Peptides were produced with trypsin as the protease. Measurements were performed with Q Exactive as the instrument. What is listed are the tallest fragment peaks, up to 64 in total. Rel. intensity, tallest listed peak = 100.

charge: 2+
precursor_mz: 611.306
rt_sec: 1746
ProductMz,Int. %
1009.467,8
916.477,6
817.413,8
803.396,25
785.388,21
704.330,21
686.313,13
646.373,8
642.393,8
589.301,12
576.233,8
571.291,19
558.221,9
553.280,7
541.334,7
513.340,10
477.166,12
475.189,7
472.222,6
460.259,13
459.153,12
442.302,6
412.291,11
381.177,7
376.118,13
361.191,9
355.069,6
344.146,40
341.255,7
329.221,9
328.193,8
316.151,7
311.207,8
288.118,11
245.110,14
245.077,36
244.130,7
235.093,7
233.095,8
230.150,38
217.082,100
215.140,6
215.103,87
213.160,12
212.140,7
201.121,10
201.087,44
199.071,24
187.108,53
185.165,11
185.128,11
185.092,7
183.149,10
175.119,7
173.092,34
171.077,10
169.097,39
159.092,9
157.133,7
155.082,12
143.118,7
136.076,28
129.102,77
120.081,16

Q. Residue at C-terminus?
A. Serine, written S.

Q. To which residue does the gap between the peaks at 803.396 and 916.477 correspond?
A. The match is leucine or isoleucine (L/I): gap 113.081, residue mass 113.084.

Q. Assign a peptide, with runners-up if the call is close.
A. VDEMTKVIAES
Assignment confidence: almost certain, 99%

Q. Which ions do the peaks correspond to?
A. a2 = 187.108, b2 = 215.103, y2-H2O = 217.082, y2 = 235.093, y3-H2O = 288.118, internal TKV-H2O = 311.207, a3 = 316.151, internal TKV = 329.221, internal KVI = 341.255, b3 = 344.146, internal MTK = 361.191, internal DEM = 376.118, internal KVIA = 412.291, internal TKVI = 442.302, internal MTKV = 460.259, b4 = 475.189, internal DEMT = 477.166, b5-H2O = 558.221, b5 = 576.233, y6 = 646.373, b6-H2O = 686.313, b6 = 704.330, b7-H2O = 785.388, b7 = 803.396, b8 = 916.477

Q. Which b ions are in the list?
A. b2, b3, b4, b5, b6, b7 and b8.

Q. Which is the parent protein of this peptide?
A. 60S ribosomal protein L36 (AA0117_g7793, A0A177DP75, Alternaria alternata), residues 91 to 101.

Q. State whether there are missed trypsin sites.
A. n = 1; after K6.

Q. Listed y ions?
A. y2 and y6.